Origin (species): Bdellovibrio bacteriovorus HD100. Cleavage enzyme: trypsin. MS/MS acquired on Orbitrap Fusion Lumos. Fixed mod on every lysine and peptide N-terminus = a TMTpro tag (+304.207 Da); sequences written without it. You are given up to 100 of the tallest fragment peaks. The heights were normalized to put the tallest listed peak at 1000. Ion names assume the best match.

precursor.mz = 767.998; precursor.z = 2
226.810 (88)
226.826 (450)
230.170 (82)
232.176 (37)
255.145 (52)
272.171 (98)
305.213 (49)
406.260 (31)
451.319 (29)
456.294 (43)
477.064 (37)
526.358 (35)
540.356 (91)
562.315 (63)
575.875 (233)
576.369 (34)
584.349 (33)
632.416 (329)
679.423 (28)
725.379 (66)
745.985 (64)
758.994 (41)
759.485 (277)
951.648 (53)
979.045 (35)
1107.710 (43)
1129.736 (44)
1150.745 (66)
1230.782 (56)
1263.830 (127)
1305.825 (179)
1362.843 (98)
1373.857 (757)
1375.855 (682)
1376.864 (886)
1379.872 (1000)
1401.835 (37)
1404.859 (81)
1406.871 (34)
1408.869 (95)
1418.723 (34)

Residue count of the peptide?
Residue count: 8.

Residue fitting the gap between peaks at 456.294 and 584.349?
The spacing of 128.055 matches glutamine (Q), whose residue mass is 128.059.

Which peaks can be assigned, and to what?
y2 (272.17); y4 (456.29); y5 (584.35); y7 (1129.74); b1 (406.26); b3 (951.65); b4++ (540.36); b5 (1150.75); b5++ (575.88); b6 (1263.83); b6++ (632.42); y2-NH3 (255.15); p-H2O++ (758.99); p-NH3++ (759.49); whole tag (305.21)

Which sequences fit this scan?
TKLQALPR (almost certain, 99%)